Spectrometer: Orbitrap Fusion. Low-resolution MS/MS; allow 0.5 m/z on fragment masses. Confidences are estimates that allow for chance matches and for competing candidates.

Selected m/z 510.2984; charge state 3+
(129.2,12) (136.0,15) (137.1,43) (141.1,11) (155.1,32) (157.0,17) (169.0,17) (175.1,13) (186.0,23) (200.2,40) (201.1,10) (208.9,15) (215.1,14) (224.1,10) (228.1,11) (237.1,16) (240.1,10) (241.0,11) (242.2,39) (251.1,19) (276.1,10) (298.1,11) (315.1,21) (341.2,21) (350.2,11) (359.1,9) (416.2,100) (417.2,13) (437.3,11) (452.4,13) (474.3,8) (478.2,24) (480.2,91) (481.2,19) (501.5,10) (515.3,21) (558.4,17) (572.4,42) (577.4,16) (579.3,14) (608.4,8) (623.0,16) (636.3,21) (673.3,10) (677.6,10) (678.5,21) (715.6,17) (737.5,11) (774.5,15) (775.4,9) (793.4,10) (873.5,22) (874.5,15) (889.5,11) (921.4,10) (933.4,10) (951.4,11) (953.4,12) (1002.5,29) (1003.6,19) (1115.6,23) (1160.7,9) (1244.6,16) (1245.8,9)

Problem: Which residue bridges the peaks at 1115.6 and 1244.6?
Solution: Subtraction gives 129.0, which matches the residue mass of glutamate (E) (129.0).

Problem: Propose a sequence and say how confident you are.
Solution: VGQEIEVR[Label:13C(6)15N(4)]PGIVSK[Label:13C(6)15N(2)] (confidence 99%)

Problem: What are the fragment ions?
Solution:
y1-H2O	137.1
y1	155.1
b2	157.0
y2-H2O	224.1
y2	242.2
y3	341.2
y8^2+ or y4-NH3	437.3
y10^2+	558.4
y6	608.4
y11^2+	623.0
y13^2+	715.6
y7	774.5
y7 iso1	775.4
y8	873.5
y8 iso1	874.5
b8	921.4
y9	1002.5
y9 iso1	1003.6
y10	1115.6
y11	1244.6
y11 iso1	1245.8

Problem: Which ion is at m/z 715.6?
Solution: The ion y13^2+ gives the peak at m/z 715.6; it corresponds to the last 13 residues (GQEIEVRPGIVSK), charge 2+.

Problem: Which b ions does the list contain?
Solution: b2 and b8.

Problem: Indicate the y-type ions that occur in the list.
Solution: y1, y2, y3, y6, y7, y8, y9, y10, y11 and y13.

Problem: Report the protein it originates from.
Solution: Eukaryotic translation initiation factor 2 subunit 3 (EIF2S3, P41091), residues 290 to 303.